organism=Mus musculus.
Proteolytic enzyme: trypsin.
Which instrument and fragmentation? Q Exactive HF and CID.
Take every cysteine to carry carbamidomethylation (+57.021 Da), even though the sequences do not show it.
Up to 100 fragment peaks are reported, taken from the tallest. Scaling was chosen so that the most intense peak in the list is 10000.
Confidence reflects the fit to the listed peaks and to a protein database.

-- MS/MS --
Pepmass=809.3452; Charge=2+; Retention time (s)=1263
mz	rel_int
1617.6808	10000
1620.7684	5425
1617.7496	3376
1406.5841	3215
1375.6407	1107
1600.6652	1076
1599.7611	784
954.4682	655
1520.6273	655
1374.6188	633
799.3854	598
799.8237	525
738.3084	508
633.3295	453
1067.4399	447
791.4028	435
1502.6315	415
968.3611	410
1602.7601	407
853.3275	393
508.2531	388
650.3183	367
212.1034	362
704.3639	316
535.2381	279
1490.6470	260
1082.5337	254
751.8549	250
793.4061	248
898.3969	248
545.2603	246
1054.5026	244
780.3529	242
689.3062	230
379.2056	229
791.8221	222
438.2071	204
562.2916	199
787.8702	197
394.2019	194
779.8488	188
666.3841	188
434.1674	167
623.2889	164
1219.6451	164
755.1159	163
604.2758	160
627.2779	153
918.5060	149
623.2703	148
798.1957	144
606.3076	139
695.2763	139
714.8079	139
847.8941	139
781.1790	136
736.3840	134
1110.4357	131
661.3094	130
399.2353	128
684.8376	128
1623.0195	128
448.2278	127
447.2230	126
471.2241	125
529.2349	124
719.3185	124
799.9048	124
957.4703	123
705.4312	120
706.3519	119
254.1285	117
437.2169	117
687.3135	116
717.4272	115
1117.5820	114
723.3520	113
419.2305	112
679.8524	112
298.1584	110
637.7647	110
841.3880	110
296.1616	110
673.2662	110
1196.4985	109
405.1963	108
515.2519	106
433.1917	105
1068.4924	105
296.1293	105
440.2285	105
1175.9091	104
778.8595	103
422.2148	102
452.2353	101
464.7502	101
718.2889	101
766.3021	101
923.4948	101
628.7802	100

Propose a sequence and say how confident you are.
PNPNQVDDDDEGFR
Reliability: 0.99

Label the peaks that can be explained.
  379.2056 y(3)
  508.2531 y(4)
  738.3084 y(6)
  853.3275 y(7)
  968.3611 y(8)
  1067.4399 y(9)
  1406.5841 y(12)
  1520.6273 y(13)
  212.1034 b(2)
  650.3183 b(6)
  1110.4357 b(10)
  695.2763 y(12)-NH3^2
  1502.6315 y(13)-H2O
  1617.6808 precursor

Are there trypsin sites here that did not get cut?
There are none.